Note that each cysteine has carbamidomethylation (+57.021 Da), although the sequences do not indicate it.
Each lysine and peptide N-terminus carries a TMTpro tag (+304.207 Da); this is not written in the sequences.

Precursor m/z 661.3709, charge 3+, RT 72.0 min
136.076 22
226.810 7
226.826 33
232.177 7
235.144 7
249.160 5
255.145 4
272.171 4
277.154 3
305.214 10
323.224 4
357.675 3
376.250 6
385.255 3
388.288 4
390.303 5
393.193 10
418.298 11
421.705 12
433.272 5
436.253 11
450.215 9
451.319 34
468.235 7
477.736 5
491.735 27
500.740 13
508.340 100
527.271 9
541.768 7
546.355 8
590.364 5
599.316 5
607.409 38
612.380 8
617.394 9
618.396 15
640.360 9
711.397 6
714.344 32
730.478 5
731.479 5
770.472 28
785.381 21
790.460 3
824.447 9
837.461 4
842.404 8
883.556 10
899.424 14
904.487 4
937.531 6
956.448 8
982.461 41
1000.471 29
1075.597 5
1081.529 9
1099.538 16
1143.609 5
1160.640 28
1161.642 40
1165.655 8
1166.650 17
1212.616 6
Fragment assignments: y1 at 451.319, y2 at 508.340, y3 at 607.409, y4 at 770.472, y5 at 883.556, b1 at 436.253, b2 at 599.316, b3 at 714.344, b4 at 785.381, b5 at 842.404, b6 at 899.424, b7 at 1000.471, b8 at 1099.538, b9 at 1212.616, b7-18 at 982.461, b8-18 at 1081.529, internal IY-28 at 249.160, internal IY at 277.154, imm(Y) at 136.076, whole tag at 305.214
Best candidate: MYDAGGTVIYVGK (firm, 99%)
Modifications: only the fixed ones
Elemental formula: C78[13C]14H146N16[15N]4O25S
Mass error: +3.5 ppm
Share of listed intensity explained: 52%
Backbone bonds with an ion: 12 of 12
Neutral mass: 1981.091 Da
Further peaks fit a co-eluting peptide: IYENILPR, 2+, precursor 661.39. Ions: y2 at 272.171, y3 at 385.255, y5 at 612.380, b4 at 824.447, y7 at 904.487, b5 at 937.531

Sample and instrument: Protein digestion was performed with trypsin. Analysis was carried out on Orbitrap Fusion Lumos.